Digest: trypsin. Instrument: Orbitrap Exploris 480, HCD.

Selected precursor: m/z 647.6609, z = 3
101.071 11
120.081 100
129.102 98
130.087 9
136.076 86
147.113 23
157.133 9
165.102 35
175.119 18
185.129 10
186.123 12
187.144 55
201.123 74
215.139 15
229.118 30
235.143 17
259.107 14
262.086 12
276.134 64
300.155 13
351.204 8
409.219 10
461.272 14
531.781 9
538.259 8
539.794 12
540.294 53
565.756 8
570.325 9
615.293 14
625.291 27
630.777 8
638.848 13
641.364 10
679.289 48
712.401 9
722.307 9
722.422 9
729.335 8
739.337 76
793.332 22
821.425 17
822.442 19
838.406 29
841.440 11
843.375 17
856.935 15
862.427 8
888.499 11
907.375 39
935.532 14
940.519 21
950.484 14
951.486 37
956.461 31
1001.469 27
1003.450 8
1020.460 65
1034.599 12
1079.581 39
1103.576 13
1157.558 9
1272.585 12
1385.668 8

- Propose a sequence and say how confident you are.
  DLAAGKIDGVYVNSEYAR [high, 99%]

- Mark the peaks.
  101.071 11 n/a
120.081 100 n/a
129.102 98 n/a
130.087 9 n/a
136.076 86 imm Y
147.113 23 n/a
157.133 9 n/a
165.102 35 n/a
175.119 18 y1
185.129 10 n/a
186.123 12 n/a
187.144 55 n/a
201.123 74 a2
215.139 15 n/a
229.118 30 b2
235.143 17 n/a
259.107 14 n/a
262.086 12 n/a
276.134 64 n/a
300.155 13 b3
351.204 8 n/a
409.219 10 y3
461.272 14 n/a
531.781 9 n/a
538.259 8 y4
539.794 12 n/a
540.294 53 n/a
565.756 8 n/a
570.325 9 n/a
615.293 14 n/a
625.291 27 y5
630.777 8 n/a
638.848 13 n/a
641.364 10 n/a
679.289 48 n/a
712.401 9 n/a
722.307 9 y6-NH3
722.422 9 n/a
729.335 8 n/a
739.337 76 y6
793.332 22 n/a
821.425 17 n/a
822.442 19 n/a
838.406 29 y7
841.440 11 b9
843.375 17 n/a
856.935 15 y16++
862.427 8 n/a
888.499 11 n/a
907.375 39 n/a
935.532 14 n/a
940.519 21 n/a
950.484 14 n/a
951.486 37 n/a
956.461 31 n/a
1001.469 27 y8
1003.450 8 n/a
1020.460 65 n/a
1034.599 12 n/a
1079.581 39 n/a
1103.576 13 b11
1157.558 9 y10
1272.585 12 y11
1385.668 8 y12
Likely interfering peptide: FQLNNPM[+15.9949]MER/2 at m/z 648.30, with b2 276.134, y5 679.289, y6 793.332, y7 907.375, y8 1020.460